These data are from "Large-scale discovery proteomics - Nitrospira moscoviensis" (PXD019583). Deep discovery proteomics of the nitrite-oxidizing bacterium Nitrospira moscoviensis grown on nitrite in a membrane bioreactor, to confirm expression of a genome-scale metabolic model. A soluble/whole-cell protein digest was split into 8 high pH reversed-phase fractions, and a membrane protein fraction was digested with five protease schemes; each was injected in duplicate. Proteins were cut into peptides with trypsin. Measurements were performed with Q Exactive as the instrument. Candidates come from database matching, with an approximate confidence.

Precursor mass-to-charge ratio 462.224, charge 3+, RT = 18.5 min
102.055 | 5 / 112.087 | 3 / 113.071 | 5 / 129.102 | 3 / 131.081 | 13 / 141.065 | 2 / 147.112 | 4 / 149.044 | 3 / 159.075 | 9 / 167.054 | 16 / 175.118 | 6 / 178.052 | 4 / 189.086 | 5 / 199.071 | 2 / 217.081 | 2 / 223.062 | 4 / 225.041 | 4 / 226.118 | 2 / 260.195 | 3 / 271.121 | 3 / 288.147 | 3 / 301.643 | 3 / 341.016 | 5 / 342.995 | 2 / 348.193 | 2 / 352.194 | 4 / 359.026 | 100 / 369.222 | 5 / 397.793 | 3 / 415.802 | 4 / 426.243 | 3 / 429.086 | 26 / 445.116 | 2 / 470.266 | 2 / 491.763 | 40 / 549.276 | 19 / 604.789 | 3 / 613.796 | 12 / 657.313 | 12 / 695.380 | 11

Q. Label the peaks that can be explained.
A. 175.118: y1 +R | 369.222: y3 +PP | 470.266: y4 +T | 695.380: y6 +PQ | 348.193: y6^2 | 426.243: y7^2 +R | 491.763: y8^2 +M | 549.276: y9^2 +D | 613.796: y10^2 +E | 657.313: y11^2 +S | 159.075: b2 +AS | 352.194: y3-NH3 | 604.789: y10-H2O^2 | 141.065: b2-H2O | 131.081: a2 | 102.055: Imm-E | 112.087: Imm-R-NH3

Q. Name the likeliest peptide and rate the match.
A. ASEDMRPQTPPR
Estimated confidence: 0.99

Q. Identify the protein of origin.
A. corrinoid adenosyltransferase (NITMOv2_1603, A0A0K2GBQ9), residues 236 to 247.

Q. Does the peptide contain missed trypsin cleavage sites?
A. There are none.